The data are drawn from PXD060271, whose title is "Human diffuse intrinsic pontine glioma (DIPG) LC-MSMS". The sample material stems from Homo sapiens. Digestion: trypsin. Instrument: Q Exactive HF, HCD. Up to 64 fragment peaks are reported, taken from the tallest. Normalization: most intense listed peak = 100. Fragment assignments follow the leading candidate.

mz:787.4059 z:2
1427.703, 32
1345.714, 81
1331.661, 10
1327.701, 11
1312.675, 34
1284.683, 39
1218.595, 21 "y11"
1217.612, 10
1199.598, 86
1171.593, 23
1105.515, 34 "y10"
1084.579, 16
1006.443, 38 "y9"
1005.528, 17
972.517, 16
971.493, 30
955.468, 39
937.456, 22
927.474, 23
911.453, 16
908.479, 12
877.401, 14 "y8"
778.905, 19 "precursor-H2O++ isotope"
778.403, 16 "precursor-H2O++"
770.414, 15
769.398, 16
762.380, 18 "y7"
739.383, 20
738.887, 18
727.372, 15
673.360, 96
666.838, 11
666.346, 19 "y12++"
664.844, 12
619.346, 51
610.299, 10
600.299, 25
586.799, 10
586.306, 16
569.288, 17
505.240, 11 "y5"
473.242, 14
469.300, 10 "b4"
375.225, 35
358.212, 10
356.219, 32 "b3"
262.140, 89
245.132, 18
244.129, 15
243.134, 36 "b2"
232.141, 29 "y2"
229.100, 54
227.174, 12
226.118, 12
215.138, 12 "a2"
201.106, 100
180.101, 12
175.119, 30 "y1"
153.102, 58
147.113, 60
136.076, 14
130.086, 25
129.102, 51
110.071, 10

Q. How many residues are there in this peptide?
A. It contains 14 residues.

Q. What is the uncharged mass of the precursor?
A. 1572.797 Da. Working: subtract the proton mass 1.00728 from the m/z, then multiply by 2.

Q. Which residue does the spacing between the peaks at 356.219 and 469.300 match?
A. The interval measures 113.081 and matches leucine or isoleucine (L/I), residue mass 113.084.

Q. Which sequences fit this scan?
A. LEILVEDKETGDGR, 99%

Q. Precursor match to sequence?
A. The expected m/z is 787.4070, making the error -1.4 ppm.

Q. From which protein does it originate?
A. Mediator of RNA polymerase II transcription subunit 14 (MED14, O60244), residues 250 to 263.